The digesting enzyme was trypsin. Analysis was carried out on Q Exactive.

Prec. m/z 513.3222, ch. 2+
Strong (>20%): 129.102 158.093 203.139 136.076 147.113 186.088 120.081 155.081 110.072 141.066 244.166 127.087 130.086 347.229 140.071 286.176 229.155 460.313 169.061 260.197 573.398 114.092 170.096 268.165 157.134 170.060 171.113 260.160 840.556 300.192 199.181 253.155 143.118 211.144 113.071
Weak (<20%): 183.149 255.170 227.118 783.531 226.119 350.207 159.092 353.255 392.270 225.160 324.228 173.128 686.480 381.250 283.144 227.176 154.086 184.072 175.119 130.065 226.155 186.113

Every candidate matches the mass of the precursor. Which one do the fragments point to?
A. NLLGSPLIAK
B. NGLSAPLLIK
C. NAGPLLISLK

Option C. Ion matches (b and y): 1 for A, 2 for B and 10 for C.

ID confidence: 99%
Fragment annotation: 147.113 = y1+ | 260.197 = y2+ | 347.229 = y3+ | 460.313 = y4+ | 573.398 = y5+ | 686.480 = y6+ | 783.531 = y7+ | 392.270 = y7++ | 840.556 = y8+ | 186.088 = b2+ | 129.102 = y1-H2O+ | 130.086 = y1-NH3+ | 169.061 = b2-NH3+ | 158.093 = a2+ | 226.119 = internal AGP | 268.165 = internal GPL | 324.228 = internal PLL | 381.250 = internal GPLL